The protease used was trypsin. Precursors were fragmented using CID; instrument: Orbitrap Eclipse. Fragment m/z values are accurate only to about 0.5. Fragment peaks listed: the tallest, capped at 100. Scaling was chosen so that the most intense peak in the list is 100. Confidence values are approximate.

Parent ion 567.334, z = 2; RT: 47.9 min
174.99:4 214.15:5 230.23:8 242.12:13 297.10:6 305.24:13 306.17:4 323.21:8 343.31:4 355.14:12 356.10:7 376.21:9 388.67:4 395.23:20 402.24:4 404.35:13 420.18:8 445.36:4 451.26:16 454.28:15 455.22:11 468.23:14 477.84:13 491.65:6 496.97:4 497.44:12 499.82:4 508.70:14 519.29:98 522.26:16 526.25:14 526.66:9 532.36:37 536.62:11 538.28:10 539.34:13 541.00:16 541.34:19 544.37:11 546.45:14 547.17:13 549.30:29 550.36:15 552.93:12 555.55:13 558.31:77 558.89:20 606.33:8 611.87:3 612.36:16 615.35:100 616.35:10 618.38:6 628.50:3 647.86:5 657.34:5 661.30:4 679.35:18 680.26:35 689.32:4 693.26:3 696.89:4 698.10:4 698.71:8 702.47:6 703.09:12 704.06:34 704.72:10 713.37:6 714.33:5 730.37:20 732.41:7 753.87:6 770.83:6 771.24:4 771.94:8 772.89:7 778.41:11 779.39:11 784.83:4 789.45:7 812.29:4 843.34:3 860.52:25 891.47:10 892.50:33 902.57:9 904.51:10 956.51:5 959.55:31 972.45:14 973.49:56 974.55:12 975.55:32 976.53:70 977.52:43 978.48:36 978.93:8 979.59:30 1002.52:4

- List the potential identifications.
  1) [TMTpro]-VDVNGAVR [99%]

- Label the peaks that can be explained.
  [(615.35, "y6"), (519.29, "b2"), (558.31, "precursor-H2O++"), (959.55, "b7"), (860.52, "b6"), (730.37, "y7"), (404.35, "b1"), (616.35, "y6 13C"), (376.21, "a1"), (732.41, "b4"), (789.45, "b5"), (618.38, "b3"), (713.37, "y7-NH3"), (174.99, "y1"), (402.24, "y4")]

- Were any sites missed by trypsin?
  No, none.